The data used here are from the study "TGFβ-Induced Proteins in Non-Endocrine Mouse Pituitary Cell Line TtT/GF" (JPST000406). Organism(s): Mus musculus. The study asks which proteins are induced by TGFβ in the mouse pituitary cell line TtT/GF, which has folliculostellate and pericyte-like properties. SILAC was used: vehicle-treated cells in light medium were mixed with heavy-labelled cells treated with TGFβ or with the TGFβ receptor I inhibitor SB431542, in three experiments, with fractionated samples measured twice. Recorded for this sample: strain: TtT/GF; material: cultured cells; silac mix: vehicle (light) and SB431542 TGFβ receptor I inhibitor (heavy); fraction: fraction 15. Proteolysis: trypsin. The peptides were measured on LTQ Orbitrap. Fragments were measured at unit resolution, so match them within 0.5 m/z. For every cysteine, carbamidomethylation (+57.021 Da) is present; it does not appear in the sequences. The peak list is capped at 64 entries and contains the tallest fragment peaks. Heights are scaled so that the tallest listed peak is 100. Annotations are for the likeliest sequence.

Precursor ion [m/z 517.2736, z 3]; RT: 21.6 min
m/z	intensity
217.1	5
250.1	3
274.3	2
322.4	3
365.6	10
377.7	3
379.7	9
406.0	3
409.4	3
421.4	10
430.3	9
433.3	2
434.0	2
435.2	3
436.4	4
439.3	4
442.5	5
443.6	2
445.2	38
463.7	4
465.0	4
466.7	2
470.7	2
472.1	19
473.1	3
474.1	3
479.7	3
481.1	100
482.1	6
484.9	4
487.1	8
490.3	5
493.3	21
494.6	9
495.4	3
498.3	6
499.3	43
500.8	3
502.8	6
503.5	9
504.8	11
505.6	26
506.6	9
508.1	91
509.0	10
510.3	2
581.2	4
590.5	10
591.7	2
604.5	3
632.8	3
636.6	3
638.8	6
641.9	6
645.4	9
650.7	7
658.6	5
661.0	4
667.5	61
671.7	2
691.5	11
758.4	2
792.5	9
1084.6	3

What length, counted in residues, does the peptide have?
A total of 15 residues.

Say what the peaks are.
250.1 (y2 +PK(+6)) | 503.5 (y5 +PGV) | 604.5 (y6 +T) | 691.5 (y7 +S) | 792.5 (y8 +T) | 590.5 (y11++ +HHI) | 667.5 (y13++ +GP) | 217.1 (b2 +SE) | 274.3 (b3 +G) | 508.1 (b5 +PH) | 645.4 (b6 +H) | 758.4 (b7 +I) | 379.7 (b7++) | 430.3 (b8++ +T) | 490.3 (b5-H2O) | 421.4 (b8-H2O++) | 509.0 (b5 isotope)

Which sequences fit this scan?
SEGPHHITSTPGVPK(+6)
Probability: 0.99

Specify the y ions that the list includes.
y2, y5, y6, y7, y8, y11 and y13.

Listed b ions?
b2, b3, b5, b6, b7 and b8.